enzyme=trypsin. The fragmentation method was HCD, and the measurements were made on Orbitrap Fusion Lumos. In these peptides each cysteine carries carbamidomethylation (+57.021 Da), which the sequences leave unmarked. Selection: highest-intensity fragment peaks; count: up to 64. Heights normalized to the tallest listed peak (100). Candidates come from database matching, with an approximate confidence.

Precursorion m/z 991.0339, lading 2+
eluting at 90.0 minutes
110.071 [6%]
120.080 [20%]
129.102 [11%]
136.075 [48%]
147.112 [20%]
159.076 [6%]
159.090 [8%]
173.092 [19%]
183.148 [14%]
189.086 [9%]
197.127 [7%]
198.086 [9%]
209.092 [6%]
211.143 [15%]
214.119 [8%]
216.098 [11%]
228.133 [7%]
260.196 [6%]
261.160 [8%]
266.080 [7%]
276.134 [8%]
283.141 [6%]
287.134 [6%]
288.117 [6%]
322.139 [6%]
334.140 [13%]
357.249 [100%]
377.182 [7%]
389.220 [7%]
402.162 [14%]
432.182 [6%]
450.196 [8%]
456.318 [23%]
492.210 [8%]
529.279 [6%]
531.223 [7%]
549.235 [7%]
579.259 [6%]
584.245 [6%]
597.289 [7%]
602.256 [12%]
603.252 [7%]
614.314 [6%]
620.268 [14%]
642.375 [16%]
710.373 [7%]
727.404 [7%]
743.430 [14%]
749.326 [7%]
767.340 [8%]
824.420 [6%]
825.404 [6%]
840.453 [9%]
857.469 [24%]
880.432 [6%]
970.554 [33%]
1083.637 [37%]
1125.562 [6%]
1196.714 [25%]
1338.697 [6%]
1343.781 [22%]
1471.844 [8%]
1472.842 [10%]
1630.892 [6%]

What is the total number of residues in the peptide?
Number of residues: 19.

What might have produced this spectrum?
#1 STYGTGAFILLNTGEVPIK, probability 99%

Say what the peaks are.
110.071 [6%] none
120.080 [20%] imm. F
129.102 [11%] y1-H2O+
136.075 [48%] imm. Y
147.112 [20%] y1+
159.076 [6%] int GT
159.090 [8%] none
173.092 [19%] none
183.148 [14%] int PI-CO
189.086 [9%] b2+
197.127 [7%] int VP
198.086 [9%] int NT-H2O
209.092 [6%] none
211.143 [15%] int PI
214.119 [8%] none
216.098 [11%] int NT
228.133 [7%] int LN
260.196 [6%] y2+
261.160 [8%] int FI
266.080 [7%] none
276.134 [8%] int GAF
283.141 [6%] none
287.134 [6%] int GTGA
288.117 [6%] int TGE
322.139 [6%] int TYG
334.140 [13%] b3-H2O+
357.249 [100%] y3+
377.182 [7%] int TGAF
389.220 [7%] int GAFI
402.162 [14%] int NTGE
432.182 [6%] none
450.196 [8%] none
456.318 [23%] y4+
492.210 [8%] b5-H2O+
529.279 [6%] none
531.223 [7%] none
549.235 [7%] none
579.259 [6%] none
584.245 [6%] none
597.289 [7%] none
602.256 [12%] none
603.252 [7%] none
614.314 [6%] none
620.268 [14%] b7-H2O+
642.375 [16%] y6+
710.373 [7%] none
727.404 [7%] none
743.430 [14%] y7+
749.326 [7%] none
767.340 [8%] b8-H2O+
824.420 [6%] none
825.404 [6%] none
840.453 [9%] none
857.469 [24%] y8+
880.432 [6%] none
970.554 [33%] y9+
1083.637 [37%] y10+
1125.562 [6%] none
1196.714 [25%] y11+
1338.697 [6%] none
1343.781 [22%] y12+
1471.844 [8%] y14+
1472.842 [10%] y14+ M+1
1630.892 [6%] none

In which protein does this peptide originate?
Glycerol kinase (GLPK, Q9M8L4), residues 272 to 290 (other genes whose proteins hold it: 2).

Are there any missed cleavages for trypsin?
The peptide contains none.

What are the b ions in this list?
b2.

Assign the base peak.
The ion observed at m/z 357.249 is y3+. It represents the last 3 residues (PIK), charge 1+.